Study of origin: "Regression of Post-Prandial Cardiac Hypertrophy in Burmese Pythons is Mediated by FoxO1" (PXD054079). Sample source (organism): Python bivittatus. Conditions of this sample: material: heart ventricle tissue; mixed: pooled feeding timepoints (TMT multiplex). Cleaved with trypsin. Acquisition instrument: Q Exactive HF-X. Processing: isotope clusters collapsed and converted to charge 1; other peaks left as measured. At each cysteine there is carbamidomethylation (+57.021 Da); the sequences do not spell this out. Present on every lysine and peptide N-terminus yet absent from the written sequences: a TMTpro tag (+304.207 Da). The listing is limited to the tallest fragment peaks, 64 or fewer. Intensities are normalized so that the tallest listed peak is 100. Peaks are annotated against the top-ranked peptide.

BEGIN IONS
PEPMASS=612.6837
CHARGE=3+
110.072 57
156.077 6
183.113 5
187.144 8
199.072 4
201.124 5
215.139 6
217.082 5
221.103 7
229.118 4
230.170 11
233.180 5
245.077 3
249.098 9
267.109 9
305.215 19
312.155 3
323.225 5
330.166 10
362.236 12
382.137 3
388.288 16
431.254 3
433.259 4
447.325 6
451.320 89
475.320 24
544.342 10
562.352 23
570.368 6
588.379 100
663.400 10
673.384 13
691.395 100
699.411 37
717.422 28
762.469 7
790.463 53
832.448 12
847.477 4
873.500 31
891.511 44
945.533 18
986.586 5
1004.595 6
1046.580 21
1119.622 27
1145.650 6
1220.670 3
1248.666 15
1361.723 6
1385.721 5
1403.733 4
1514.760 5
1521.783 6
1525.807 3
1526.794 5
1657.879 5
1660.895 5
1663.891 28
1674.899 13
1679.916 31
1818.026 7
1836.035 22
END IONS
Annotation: 451.320: y1 +K, 588.379: y2 +H, 717.422: y3 +E, 832.448: y4 +N[Deamidated], 945.533: y5 +L, 1046.580: y6 +T, 1145.650: y7 +V, 1361.723: y9 +SE, 362.236: b1 +G, 475.320: b2 +I, 562.352: b3 +S, 691.395: b4 +E, 790.463: b5 +V, 891.511: b6 +T, 1004.595: b7 +L, 1119.622: b8 +N[Deamidated], 1248.666: b9 +E, 1385.721: b10 +H, 570.368: y2-H2O, 699.411: y3-H2O, 544.342: b3-H2O, 673.384: b4-H2O, 873.500: b6-H2O, 986.586: b7-H2O, 447.325: a2, 663.400: a4, 762.469: a5, 1220.670: a9, 1836.035: parent, 183.113: int IS-H2O, 187.144: int TL-CO, 199.072: int SE-H2O, 201.124: int IS, 215.139: int TL, 217.082: int SE, 229.118: int EV, 245.077: int N[Deamidated]E, 249.098: int EH-H2O, 267.109: int EH, 312.155: int ISE-H2O, 330.166: int ISE, 382.137: int N[Deamidated]EH, 110.072: immonium H, 305.215: cleaved tag
Sequences that fit:
- GISEVTLN[Deamidated]EHK | 99%
Monoisotopic mass: 1835.0286 Da
Error: +0.4 ppm
Backbone bonds with an ion: 10 of 10
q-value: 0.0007
Protein match: Heat shock protein beta-2 isoform X1 (HSPB2, A0A9F2Q377)
Position in protein: 61-71
Precursor neutral mass: 1835.029 Da
Order not shown by the fragments: none